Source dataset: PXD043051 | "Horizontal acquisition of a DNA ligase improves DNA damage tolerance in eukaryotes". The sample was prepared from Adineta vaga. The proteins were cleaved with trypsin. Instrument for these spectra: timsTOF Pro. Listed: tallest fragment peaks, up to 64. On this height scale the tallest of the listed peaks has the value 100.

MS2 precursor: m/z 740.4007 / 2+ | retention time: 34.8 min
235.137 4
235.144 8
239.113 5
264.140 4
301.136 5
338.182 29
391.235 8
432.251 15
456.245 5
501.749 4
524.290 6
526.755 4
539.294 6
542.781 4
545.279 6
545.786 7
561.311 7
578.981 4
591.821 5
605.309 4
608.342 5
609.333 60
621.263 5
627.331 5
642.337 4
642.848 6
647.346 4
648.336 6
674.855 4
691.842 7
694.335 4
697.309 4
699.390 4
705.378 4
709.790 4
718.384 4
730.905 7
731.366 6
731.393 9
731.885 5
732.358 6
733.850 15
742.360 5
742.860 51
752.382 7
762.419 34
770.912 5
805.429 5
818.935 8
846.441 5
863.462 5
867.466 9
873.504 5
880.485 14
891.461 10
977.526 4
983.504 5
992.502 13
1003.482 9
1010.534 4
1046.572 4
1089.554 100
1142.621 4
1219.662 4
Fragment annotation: no ion series assigned
Leading candidate: no peptide assigned
Measured neutral mass: 1478.787 Da